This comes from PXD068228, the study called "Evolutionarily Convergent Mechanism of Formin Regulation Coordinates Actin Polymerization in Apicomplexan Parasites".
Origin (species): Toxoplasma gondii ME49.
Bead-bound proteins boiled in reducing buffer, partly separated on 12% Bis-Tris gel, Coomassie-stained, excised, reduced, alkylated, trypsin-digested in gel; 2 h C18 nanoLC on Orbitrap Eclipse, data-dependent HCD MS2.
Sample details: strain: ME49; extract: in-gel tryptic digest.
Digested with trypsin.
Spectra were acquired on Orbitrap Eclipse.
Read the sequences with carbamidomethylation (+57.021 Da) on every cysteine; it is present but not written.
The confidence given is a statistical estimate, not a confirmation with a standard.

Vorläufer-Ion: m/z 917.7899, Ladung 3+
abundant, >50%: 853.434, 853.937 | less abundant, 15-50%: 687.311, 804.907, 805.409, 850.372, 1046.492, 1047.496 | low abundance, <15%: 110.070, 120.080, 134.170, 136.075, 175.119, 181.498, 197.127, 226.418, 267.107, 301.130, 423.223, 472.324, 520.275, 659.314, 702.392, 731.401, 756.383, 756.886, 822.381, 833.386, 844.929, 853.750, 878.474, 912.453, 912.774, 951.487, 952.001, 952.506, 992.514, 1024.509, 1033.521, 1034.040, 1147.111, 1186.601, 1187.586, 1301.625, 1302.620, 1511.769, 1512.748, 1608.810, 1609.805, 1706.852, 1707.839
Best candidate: GSYLEHYPVPPPLDGHNFSGDALLR (0.99)
Molecular formula: C126H183N33O37 | Monoisotopic mass: 2750.3453 Da | Mass error: +0.9 ppm | Protein match: Uncharacterized protein (TGME49_217510, S8G8Y2) | Protein positions: 227-251 | Organism: Toxoplasma gondii | Neutral mass: 2750.348 Da | Residues whose order the peaks leave open: G1-H6, P8-V9, P12-L13, G15-H16, S19-D21, A22-L24
Annotation: 175.12 y1, 472.32 y4, 731.40 y7, 878.47 y8, 992.51 y9, 1186.60 y11, 1301.63 y12, 1511.77 y14, 756.38 y14++, 1608.81 y15, 804.91 y15++, 853.43 y16++, 951.49 y18++, 687.31 b6, 850.37 b7, 1046.49 b9, 844.93 y16-NH3++, 1024.51 y19-NH3++, 659.31 a6, 822.38 a7, 197.13 int PV, 267.11 int EH, 301.13 int HY, 423.22 int PPLD, 520.28 int PPPLD, 110.07 Imm-H, 120.08 Imm-F, 136.08 Imm-Y, 756.89 y14++ isotope, 805.41 y15++ isotope, 853.94 y16++ isotope, 1047.50 b9 isotope, 1302.62 y12 isotope, 1609.81 y15 isotope